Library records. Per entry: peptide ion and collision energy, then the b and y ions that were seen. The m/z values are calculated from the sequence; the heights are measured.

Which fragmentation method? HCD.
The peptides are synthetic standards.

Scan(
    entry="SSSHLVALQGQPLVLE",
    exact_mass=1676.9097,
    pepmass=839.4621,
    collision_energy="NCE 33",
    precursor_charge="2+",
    mass_to_charge=[148.060,261.145,360.213,398.222,399.162,462.251,490.762,512.246,554.791,570.350,603.317,611.315,659.859,682.352,795.436,923.495,980.516,1108.575,1318.711,1417.780],
    int=[24,39,8,5,10,24,12,27,33,33,33,40,7,39,47,32,15,100,12,6],
    label=["y1+","y2+","y3+","b8++","b4+","b9++","b10++","b5+","b11++","y5+","b12++","b6+","b13++","b7+","b8+","b9+","b10+","b11+","b13+","b14+"]
)

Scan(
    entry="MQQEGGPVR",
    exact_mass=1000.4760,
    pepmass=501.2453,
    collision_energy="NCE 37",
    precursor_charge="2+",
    mass_to_charge=[175.119,260.106,388.165,485.283,614.326,742.384],
    int=[51,32,18,63,44,100],
    label=["y1+","b2+","b3+","y5+","y6+","y7+"]
)

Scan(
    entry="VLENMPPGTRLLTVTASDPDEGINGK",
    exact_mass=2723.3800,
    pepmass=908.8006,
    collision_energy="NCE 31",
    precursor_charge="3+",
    mass_to_charge=[147.113,204.134,213.160,318.177,342.202,415.206,431.261,456.245,488.283,587.286,617.325,661.368,829.405,893.471,944.432,1021.032,1031.464,1069.558,1102.501,1135.078,1192.100,1203.549,1256.621],
    int=[8,7,33,25,9,14,5,16,15,24,16,5,81,6,11,17,20,100,13,9,13,16,9],
    label=["y1+","y2+","b2+","y3+","b3+","y8++","y4+","b4+","y5+","b5+","y6+","b12++","y8+","y17++","y9+","y20++","y10+","y21++","y11+","y22++","y23++","y12+","y24++"]
)

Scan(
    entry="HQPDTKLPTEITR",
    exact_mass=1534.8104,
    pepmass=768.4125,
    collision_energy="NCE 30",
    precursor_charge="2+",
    mass_to_charge=[175.119,266.125,529.814,635.854,699.883,716.394,829.478,957.573,1058.620,1270.700],
    int=[3,78,2,8,3,12,5,3,11,100],
    label=["y1+","b2+","y9++","y11++","y12++","y6+","y7+","y8+","y9+","y11+"]
)

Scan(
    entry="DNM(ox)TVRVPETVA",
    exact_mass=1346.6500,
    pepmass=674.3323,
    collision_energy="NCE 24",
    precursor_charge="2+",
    mass_to_charge=[189.123,230.077,290.171,377.113,416.703,465.229,478.160,516.266,529.750,559.797,577.229,580.274,615.335,616.819,629.808,733.330,771.436,832.398,870.504,929.451,971.552,1058.494,1118.587,1159.541,1258.610],
    int=[32,9,10,13,4,6,6,57,17,4,5,100,13,2,66,20,23,86,10,3,13,22,3,44,1],
    label=["y2+","b2+","y3+","b3+","b7++","b8++","b4+","y5+","b9++","y10++","b5+","b10++","y6+","y11++","b11++","b6+","y7+","b7+","y8+","b8+","y9+","b9+","y10+","b10+","b11+"]
)

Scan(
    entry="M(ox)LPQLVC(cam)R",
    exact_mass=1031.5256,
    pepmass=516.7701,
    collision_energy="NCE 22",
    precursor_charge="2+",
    mass_to_charge=[175.119,261.127,335.150,358.180,386.710,434.218,443.252,486.238,547.302,599.322,675.361,698.391,772.413,858.421,885.497],
    int=[1,33,4,1,56,4,1,1,3,1,3,2,100,1,1],
    label=["y1+","b2+","y2+","b3+","y6++","y3+","y7++","b4+","y4+","b5+","y5+","b6+","y6+","b7+","y7+"]
)

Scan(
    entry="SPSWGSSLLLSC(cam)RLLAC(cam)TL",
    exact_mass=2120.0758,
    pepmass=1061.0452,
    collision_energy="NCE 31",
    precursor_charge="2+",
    mass_to_charge=[185.092,233.150,272.124,393.180,458.203,515.225,689.289,772.898,802.373,829.440,915.457,1006.517,1017.529,1028.541,1093.549,1206.633,1319.717,1432.802,1519.833,1606.865,1663.887],
    int=[30,12,30,38,9,17,8,9,11,8,12,32,8,8,100,83,64,27,8,9,39],
    label=["b2+","y2+","b3+","y3+","b4+","b5+","b7+","b14++","b8+","b15++","b9+","y8+","y18++","b10+","y9+","y10+","y11+","y12+","y13+","y14+","y15+"]
)

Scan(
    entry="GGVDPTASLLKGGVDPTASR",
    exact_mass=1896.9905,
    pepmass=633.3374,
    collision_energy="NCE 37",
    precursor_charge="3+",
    mass_to_charge=[115.050,175.119,214.119,262.151,266.148,329.146,333.188,434.236,494.265,531.289,550.807,598.283,646.315,650.865,686.383,736.907,785.433,802.405,842.947,859.427,987.522,1039.578,1100.606,1213.690,1300.722],
    int=[1,7,15,2,4,8,2,7,10,100,5,2,8,9,6,5,14,8,5,48,23,5,13,2,3],
    label=["b2+","y1+","b3+","y2+","y5++","b4+","y3+","y4+","y10++","y5+","y11++","b7+","y6+","y13++","y14++","y15++","y16++","y8+","y17++","y9+","y10+","b11+","y11+","y12+","y13+"]
)

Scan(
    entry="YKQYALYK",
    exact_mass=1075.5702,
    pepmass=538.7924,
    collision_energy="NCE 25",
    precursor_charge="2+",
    mass_to_charge=[147.113,292.166,310.176,393.213,420.224,423.260,457.261,494.297,583.287,654.325,657.361,767.409,785.419,913.514,930.472],
    int=[11,41,12,1,13,5,30,7,2,3,25,15,100,6,9],
    label=["y1+","b2+","y2+","y6++","b3+","y3+","y7++","y4+","b4+","b5+","y5+","b6+","y6+","y7+","b7+"]
)

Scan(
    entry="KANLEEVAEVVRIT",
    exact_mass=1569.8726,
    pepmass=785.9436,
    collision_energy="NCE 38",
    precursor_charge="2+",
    mass_to_charge=[120.066,200.139,233.150,314.182,389.251,427.266,488.319,542.288,556.309,587.388,669.872,685.352,716.430,784.420,787.467,855.457,886.536,984.500,1015.578,1144.621,1257.705,1371.748,1442.785],
    int=[5,58,5,26,21,18,21,3,9,43,15,8,27,9,86,4,74,6,81,100,33,26,26],
    label=["y1+","b2+","y2+","b3+","y3+","b4+","y4+","b10++","b5+","y5+","b12++","b6+","y6+","b7+","y7+","b8+","y8+","b9+","y9+","y10+","y11+","y12+","y13+"]
)